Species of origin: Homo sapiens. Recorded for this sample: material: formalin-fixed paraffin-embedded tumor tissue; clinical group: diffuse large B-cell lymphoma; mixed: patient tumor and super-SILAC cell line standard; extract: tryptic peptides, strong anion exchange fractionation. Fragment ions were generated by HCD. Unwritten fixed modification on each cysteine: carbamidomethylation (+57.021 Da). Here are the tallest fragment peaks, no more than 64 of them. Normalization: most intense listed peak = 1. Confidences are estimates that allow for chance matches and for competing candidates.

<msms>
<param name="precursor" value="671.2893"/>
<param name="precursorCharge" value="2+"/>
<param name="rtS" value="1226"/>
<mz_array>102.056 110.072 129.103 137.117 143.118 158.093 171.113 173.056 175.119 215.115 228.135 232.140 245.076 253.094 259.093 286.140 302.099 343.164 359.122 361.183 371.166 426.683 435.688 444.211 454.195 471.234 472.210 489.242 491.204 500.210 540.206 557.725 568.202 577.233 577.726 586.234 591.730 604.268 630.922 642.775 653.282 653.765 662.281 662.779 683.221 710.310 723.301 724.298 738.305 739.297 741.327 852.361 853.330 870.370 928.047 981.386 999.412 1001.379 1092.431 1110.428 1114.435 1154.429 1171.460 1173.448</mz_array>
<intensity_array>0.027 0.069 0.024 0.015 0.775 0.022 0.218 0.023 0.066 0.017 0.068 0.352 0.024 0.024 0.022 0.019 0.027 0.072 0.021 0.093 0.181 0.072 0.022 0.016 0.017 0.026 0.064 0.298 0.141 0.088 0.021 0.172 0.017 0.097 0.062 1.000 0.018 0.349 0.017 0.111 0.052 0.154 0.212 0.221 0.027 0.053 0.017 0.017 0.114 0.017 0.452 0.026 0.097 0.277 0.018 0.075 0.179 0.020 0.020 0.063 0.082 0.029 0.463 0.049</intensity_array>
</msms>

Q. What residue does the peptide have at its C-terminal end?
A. R (arginine).

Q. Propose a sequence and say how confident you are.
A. GIGDEEHDQEGR, secure, 99%

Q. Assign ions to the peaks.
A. y1+ 175.119 | y2+ 232.140 | y3+ 361.183 | y4+ 489.242 | y5+ 604.268 | y6+ 741.327 | y6++ 371.166 | y7+ 870.370 | y7++ 435.688 | y8+ 999.412 | y8++ 500.210 | y9+ 1114.435 | y9++ 557.725 | y10+ 1171.460 | y10++ 586.234 | y11++ 642.775 | b2+ 171.113 | b3+ 228.135 | b4+ 343.164 | b7+ 738.305 | b8+ 853.330 | b9+ 981.386 | b9++ 491.204 | b10+ 1110.428 | y1-NH3+ 158.093 | y2-NH3+ 215.115 | y4-H2O+ 471.234 | y6-NH3+ 724.298 | y7-H2O+ 852.361 | y7-H2O++ 426.683 | y10-NH3+ 1154.429 | y10-H2O++ 577.233 | y10-NH3++ 577.726 | b5-H2O+ 454.195 | b10-H2O+ 1092.431 | a2+ 143.118 | a7+ 710.310 | p-H2O++ 662.281 | p-NH3++ 662.779 | int. GD 173.056 | int. DE 245.076 | int. HD 253.094 | int. EE 259.093 | int. IGD 286.140 | int. GDE 302.099 | immonium E 102.056 | immonium H 110.072

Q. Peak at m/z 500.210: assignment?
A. The m/z 500.210 peak is y8++, meaning the last 8 residues (EEHDQEGR), charge 2+.

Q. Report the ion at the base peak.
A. The ion observed at m/z 586.234 is y10++. It represents the last 10 residues (GDEEHDQEGR), charge 2+.